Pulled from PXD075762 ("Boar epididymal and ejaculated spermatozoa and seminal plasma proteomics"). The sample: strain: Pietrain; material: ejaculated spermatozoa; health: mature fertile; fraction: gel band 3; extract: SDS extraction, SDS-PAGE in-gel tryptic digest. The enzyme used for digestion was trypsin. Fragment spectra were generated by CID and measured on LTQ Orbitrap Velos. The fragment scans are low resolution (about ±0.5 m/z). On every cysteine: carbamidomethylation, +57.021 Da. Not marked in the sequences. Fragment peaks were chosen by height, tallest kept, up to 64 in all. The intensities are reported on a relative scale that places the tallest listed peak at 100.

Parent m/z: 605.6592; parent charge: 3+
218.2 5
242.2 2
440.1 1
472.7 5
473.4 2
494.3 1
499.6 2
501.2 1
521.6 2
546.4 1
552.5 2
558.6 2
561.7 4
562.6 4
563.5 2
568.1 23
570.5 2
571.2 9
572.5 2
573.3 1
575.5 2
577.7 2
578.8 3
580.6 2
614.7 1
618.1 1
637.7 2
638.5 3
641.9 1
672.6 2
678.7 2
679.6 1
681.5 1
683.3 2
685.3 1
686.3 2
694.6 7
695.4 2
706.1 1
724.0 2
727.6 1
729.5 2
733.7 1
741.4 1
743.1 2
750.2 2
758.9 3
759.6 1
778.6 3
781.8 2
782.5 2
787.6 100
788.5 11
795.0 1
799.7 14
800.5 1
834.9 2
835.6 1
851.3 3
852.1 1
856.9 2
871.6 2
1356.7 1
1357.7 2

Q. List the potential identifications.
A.
1) LKGEINSEERQALEAK | secure

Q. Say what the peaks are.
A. 787.6: y14^2 | 568.1: y15^3 | 799.7: b14^2 | 694.6: y12^2 | 472.7: y8^2 | 218.2: y2 | 578.8: b10^2 | 778.6: y14-18^2 | 851.3: y15^2 | 758.9: y13^2 | 242.2: b2